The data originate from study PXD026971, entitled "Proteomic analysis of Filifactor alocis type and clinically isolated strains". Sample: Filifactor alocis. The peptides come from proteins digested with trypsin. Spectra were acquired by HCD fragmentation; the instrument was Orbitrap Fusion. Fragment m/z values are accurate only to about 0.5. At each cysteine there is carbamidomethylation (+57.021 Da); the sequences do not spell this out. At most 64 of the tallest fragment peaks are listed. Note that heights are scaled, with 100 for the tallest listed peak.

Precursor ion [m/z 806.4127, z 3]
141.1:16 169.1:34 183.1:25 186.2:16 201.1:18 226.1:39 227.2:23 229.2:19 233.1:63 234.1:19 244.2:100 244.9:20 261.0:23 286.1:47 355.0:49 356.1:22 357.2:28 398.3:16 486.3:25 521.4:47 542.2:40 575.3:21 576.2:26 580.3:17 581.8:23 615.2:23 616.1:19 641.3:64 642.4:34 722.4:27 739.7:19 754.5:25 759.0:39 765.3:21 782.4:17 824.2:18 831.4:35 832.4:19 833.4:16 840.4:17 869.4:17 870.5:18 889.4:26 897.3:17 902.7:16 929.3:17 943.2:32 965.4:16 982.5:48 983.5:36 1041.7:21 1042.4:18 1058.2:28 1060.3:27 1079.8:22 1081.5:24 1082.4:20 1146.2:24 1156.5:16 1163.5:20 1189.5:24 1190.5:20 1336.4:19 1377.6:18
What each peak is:
226.1	y(2)-H2O
233.1	a(2)
244.2	y(2)
261.0	b(2)
357.2	y(3)
486.3	b(4)
542.2	y(6)
615.2	b(5)
641.3	y(7)
642.4	y(7) isotope
754.5	y(8)
840.4	b(8)
889.4	b(16)++
897.3	b(9)
982.5	y(10)
983.5	y(10) isotope
1060.3	b(10)
1081.5	y(11)
1082.4	y(11) isotope
1189.5	b(11)
1190.5	b(11) isotope
1336.4	b(12)
Candidate: M[+15.9949]IPQEPGAGYEFVNNIVGGAIPK
ID confidence: 99%
Mods: oxidation on M1
Molecular formula: C109H169N27O33S
Theoretical neutral mass: 2416.2097 Da
Precursor mass error: +2.7 ppm
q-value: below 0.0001
From protein: Elongation factor G (fusA, D6GR12)
Position in protein: 511-533
Protein's organism: Filifactor alocis
Order not shown by the fragments: M1-I2, P3-Q4, P6-A8, G18-A20, P22-K23